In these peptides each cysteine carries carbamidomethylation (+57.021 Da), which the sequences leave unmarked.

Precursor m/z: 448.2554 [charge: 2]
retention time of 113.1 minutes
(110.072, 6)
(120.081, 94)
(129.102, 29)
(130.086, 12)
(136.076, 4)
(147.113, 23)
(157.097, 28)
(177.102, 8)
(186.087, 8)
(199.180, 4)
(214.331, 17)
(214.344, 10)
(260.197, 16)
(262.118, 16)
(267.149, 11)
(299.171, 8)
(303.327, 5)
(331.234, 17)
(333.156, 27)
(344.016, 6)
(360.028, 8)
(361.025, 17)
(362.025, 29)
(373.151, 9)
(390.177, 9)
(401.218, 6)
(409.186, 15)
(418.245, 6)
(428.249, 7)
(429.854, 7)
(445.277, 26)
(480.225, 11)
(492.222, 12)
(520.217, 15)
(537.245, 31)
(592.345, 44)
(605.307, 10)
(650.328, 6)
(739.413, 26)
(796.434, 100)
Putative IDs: {"VGFFNAIK": "99%"}
PTMs: none; Formula: C44H66N10O10; Error: -0.1 ppm; Explained intensity: 68%; Backbone bonds with an ion: 7 of 7; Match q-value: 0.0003; Neutral mass: 894.496 Da
Identified fragments:
  120.081 imm(F)
  129.102 a2
  130.086 y1-17
  147.113 y1
  157.097 b2
  186.087 int. NA
  260.197 y2
  262.118 int. FN
  299.171 int. NAI
  331.234 y3
  333.156 int. FNA
  409.186 int. FFN
  428.249 y4-17
  445.277 y4
  480.225 int. FFNA
  592.345 y5
  739.413 y6
  796.434 y7

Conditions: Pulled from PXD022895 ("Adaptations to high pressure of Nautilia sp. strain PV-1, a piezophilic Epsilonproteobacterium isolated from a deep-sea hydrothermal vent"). Sampled organism(s): Nautilia sp. PV-1. Sample conditions: strain: PV-1; material: cells; genome: NZ_CP026530. Digested with trypsin. Instrument for these spectra: Q Exactive HF.